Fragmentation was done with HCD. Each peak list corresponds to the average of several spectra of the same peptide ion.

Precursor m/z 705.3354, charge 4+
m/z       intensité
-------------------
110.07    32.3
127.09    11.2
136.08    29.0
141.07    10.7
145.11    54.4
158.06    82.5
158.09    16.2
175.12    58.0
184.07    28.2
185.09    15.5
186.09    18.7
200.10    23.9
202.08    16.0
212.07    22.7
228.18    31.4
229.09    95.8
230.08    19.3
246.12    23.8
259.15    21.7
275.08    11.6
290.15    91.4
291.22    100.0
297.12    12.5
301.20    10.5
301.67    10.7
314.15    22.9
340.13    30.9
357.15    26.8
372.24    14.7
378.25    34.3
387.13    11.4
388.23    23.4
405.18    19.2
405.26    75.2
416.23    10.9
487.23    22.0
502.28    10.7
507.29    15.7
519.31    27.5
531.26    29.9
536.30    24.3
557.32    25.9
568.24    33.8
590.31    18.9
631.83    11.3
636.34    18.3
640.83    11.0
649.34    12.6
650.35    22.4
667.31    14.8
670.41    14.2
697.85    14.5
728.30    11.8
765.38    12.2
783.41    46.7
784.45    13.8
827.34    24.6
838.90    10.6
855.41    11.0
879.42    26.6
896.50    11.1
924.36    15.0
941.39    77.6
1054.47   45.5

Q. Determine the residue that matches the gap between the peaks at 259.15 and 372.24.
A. Gap of 113.09 observed, consistent with residue mass 113.08 for leucine or isoleucine (L/I).

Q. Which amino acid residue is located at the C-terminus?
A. Lysine (K)

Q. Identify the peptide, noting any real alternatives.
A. [iTRAQ4plex]-NLANLNHSGNTNSNNMVNDMNNK[iTRAQ4plex]
Posterior probability: 99%

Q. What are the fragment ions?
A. 291.22 y1 +K[iTRAQ4plex], 405.26 y2 +N, 519.31 y3 +N, 650.35 y4 +M, 765.38 y5 +D, 879.42 y6 +N, 259.15 b1 +[iTRAQ4plex]-N, 372.24 b2 +L, 557.32 b4 +AN, 670.41 b5 +L, 784.45 b6 +N, 590.31 b10 2+, 640.83 b11 2+ +T, 697.85 b12 2+ +N, 855.41 b15 2+ +SNN, 388.23 y2-NH3, 502.28 y3-NH3, 631.83 b11-H2O 2+, 110.07 immonium H, 145.11 tag ion

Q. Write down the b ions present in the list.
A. b1, b2, b4, b5, b6, b10, b11, b12 and b15.